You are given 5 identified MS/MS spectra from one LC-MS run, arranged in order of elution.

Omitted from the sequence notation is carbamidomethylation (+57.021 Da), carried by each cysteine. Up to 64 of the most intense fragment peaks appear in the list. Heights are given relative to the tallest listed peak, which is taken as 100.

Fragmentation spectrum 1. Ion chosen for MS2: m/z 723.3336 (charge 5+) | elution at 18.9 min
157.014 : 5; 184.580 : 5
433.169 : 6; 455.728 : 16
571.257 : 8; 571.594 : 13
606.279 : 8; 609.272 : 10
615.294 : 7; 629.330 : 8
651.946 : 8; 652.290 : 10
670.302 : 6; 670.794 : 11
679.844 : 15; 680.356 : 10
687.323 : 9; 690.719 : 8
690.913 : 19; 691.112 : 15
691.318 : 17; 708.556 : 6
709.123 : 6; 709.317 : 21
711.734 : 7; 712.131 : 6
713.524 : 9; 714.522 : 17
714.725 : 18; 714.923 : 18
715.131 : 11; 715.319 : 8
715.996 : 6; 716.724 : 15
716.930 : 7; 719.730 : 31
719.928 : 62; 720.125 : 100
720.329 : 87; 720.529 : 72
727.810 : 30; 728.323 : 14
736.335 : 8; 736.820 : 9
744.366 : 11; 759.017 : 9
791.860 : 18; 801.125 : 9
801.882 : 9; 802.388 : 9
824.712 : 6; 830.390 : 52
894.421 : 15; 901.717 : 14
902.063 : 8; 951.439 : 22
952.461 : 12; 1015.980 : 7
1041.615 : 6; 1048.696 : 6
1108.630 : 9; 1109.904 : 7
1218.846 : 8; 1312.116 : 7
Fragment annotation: y10^2 = 629.330, y11^2 = 679.844, y12^2 = 744.366, y13^2 = 801.882, y14^2 = 830.390, y15^2 = 894.421, y16^2 = 951.439, y17^2 = 1015.980, b7^2 = 455.728, b11^2 = 670.302, b12^2 = 727.810, b13^2 = 791.860, b14^3 = 571.257, b15^3 = 609.272, b18^3 = 709.317, parent-H2O^5 = 719.730, parent-NH3^5 = 719.928, b14^3 iso1 = 571.594, parent-NH3^5 iso1 = 720.125, parent-NH3^5 iso2 = 720.329, parent-NH3^5 iso3 = 720.529, y13^2 iso1 = 802.388
Top candidate: QRQPREDGNEEDKENQGDETQGQQPPQRRY, 0.90
Matched intensity: 61% | Cleavages seen: 11 of 29 | Precursor neutral mass: 3611.632 Da | Order not shown by the fragments: Q1-D7, G8-E11, Q21-Y30

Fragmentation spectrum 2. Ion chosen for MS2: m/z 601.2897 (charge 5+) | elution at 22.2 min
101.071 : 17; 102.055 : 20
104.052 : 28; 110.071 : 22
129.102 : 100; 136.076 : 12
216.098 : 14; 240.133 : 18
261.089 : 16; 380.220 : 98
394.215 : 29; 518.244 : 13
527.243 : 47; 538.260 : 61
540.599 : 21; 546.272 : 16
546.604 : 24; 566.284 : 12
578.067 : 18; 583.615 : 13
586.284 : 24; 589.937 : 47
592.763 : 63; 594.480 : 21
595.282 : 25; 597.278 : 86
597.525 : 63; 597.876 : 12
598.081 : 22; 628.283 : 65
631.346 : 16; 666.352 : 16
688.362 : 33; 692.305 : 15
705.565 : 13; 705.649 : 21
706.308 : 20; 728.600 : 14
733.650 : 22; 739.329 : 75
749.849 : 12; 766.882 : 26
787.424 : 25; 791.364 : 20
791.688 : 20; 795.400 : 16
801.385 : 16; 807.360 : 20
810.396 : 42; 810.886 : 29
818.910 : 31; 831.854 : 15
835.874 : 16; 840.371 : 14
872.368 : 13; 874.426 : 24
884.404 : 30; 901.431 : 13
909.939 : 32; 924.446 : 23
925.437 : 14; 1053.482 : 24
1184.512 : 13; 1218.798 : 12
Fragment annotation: y5 = 538.260, y6 = 666.352, y7 = 795.400, y8 = 924.446, y9 = 1053.482, y9^2 = 527.243, y10 = 1184.512, y10^2 = 592.763, y11^2 = 628.283, y12^2 = 692.305, y16^2 = 872.368, y19^3 = 705.649, y20^3 = 739.329, y22^3 = 791.364, b6 = 631.346, b7 = 688.362, b8 = 787.424, b8^2 = 394.215, b11^2 = 566.284, b15^2 = 766.882, b16^2 = 810.396, b16^3 = 540.599, b17^2 = 874.426, b18^2 = 909.939, y9-H2O^2 = 518.244, b16-H2O^2 = 801.385, b18-NH3^2 = 901.431, parent-NH3^5 = 597.876, internal TN = 216.098, internal ME = 261.089, immonium Q = 101.071, immonium E = 102.055, immonium M = 104.052, immonium H = 110.071, parent-NH3^5 iso1 = 598.081
Top candidate: GKKTSEGVTNEKGTDSQAMEEEKPEGHV, 0.90
Matched intensity: 52% | Cleavages seen: 15 of 27 | Precursor neutral mass: 3001.412 Da | Order not shown by the fragments: G1-E6, N10-E11, G13-D15, P24-V28

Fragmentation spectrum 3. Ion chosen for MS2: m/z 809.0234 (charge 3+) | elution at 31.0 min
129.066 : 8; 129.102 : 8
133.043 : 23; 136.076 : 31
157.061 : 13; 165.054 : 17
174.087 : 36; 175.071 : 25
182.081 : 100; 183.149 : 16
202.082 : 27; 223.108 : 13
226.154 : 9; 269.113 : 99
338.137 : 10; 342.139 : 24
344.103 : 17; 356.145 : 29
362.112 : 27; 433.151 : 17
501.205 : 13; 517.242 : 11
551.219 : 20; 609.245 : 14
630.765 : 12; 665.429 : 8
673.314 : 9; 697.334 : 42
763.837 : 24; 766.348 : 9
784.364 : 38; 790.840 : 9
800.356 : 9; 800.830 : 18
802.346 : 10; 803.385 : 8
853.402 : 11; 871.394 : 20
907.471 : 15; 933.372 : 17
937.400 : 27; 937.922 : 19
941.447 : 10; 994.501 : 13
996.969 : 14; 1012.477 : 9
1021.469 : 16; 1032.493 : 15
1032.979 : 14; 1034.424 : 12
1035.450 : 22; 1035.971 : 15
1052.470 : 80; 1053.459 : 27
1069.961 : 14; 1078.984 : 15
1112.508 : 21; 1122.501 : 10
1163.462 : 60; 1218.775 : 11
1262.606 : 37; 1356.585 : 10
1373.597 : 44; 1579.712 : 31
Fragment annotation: y1 = 182.081, y2 = 269.113, y3 = 356.145, y9 = 1052.470, y11 = 1262.606, y18^2 = 996.969, y19^2 = 1032.493, y20^2 = 1112.508, b2 = 202.082, b3 = 362.112, b4 = 433.151, b9 = 933.372, b10 = 1034.424, b11 = 1163.462, b12^2 = 630.765, b13 = 1373.597, b17^2 = 937.400, b20^2 = 1078.984, b21^2 = 1122.501, y3-H2O = 338.137, b3-H2O = 344.103, b13-NH3 = 1356.585, a2 = 174.087, internal SS-H2O = 157.061, internal SS = 175.071, internal PK = 226.154, internal PKDCPV = 697.334, immonium C(cam) = 133.043, immonium Y = 136.076
Top candidate: NSCAADDKATEPLPKDCPVSSY, 0.99
Matched intensity: 62% | Cleavages seen: 12 of 21 | Precursor neutral mass: 2424.048 Da | Order not shown by the fragments: N1-S2, A5-A9, P14-C17, P18-V19

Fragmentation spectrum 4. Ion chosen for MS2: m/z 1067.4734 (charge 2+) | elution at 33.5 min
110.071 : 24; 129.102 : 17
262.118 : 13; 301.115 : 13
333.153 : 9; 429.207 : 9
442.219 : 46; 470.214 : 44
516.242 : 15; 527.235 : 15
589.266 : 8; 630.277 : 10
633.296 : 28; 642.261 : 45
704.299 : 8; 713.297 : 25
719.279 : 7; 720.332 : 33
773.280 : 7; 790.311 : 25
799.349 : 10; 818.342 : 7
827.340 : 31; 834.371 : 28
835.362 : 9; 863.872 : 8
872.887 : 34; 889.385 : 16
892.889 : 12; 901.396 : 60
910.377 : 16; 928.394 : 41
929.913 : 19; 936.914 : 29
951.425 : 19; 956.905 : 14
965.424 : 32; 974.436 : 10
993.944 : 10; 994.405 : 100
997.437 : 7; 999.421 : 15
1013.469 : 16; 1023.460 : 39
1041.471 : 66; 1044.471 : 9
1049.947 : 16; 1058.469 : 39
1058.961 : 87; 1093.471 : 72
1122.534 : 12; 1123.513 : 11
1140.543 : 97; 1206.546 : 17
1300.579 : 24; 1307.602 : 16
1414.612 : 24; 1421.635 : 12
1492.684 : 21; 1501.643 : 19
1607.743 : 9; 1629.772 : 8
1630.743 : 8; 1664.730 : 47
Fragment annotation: y6 = 633.296, y7 = 720.332, y8 = 834.371, y9 = 994.405, y10 = 1093.471, y11 = 1206.546, y12 = 1307.602, y13 = 1421.635, y14 = 1492.684, y16 = 1664.730, y18^2 = 936.914, y19^2 = 993.944, b2 = 262.118, b3 = 333.153, b4 = 470.214, b5 = 527.235, b6 = 642.261, b7 = 713.297, b8 = 827.340, b9 = 928.394, b10 = 1041.471, b11 = 1140.543, b12 = 1300.579, b13 = 1414.612, b14 = 1501.643, b16^2 = 872.887, b17^2 = 901.396, b18^2 = 929.913, b19^2 = 965.424, b9-H2O = 910.377, b10-H2O = 1023.460, b11-H2O = 1122.534, b11-NH3 = 1123.513, b16-H2O^2 = 863.872, b17-NH3^2 = 892.889, b19-NH3^2 = 956.905, a4 = 442.219, a8 = 799.349, parent-H2O^2 = 1058.469, parent-NH3^2 = 1058.961, internal DAN = 301.115, immonium H = 110.071
Top candidate: FNAHGDANTIVCNSKDGGAW, 0.99
Matched intensity: 84% | Cleavages seen: 18 of 19 | Precursor neutral mass: 2132.932 Da | Order not shown by the fragments: K15-D16

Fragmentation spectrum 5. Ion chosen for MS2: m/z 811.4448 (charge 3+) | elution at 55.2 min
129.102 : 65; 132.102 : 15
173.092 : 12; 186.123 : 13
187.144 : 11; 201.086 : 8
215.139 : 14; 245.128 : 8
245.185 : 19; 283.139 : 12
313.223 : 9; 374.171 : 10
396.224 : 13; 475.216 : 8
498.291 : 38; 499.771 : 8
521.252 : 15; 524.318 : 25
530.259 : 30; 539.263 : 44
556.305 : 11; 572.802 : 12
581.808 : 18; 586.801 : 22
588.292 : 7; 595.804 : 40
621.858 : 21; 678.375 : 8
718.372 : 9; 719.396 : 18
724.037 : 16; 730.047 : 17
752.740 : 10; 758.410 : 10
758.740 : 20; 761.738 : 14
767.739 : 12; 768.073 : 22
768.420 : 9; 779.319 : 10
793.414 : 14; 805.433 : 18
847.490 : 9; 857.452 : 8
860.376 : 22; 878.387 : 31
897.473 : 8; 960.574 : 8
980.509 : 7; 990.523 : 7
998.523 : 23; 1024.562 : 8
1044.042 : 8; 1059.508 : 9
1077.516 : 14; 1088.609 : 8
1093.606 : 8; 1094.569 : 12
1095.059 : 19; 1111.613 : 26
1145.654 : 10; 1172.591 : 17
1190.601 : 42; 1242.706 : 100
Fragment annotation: y1 = 132.102, y2 = 245.185, y6 = 719.396, y7 = 847.490, y8 = 960.574, y10 = 1145.654, y11 = 1242.706, y11^2 = 621.858, y21^3 = 768.420, b2 = 201.086, b7 = 779.319, b8 = 878.387, b10 = 1077.516, b10^2 = 539.263, b11 = 1190.601, b11^2 = 595.804, b15^2 = 793.414, b19^2 = 1044.042, b20^2 = 1094.569, b8-H2O = 860.376, b10-H2O = 1059.508, b10-H2O^2 = 530.259, b11-H2O = 1172.591, b11-H2O^2 = 586.801, b17-NH3^2 = 897.473, a2 = 173.092, parent-H2O^3 = 805.433, internal GK = 186.123, internal TL-CO = 187.144, internal TL = 215.139, internal PF = 245.128, internal PGQ = 283.139, internal KAL = 313.223, internal PFE = 374.171, internal LPGQ = 396.224, internal PFET = 475.216, internal PGQLK = 524.318
Top candidate: EAGKDDYVKALPGQLKPFETLL, 0.90
Matched intensity: 62% | Cleavages seen: 13 of 21 | Precursor neutral mass: 2431.313 Da | Order not shown by the fragments: G3-Y7, K9-A10, G13-Q14, P17-E19

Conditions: Species of origin: Homo sapiens. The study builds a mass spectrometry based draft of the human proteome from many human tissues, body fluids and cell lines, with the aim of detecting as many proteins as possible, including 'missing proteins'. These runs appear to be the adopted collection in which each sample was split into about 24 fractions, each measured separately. Fragment ions were generated by HCD.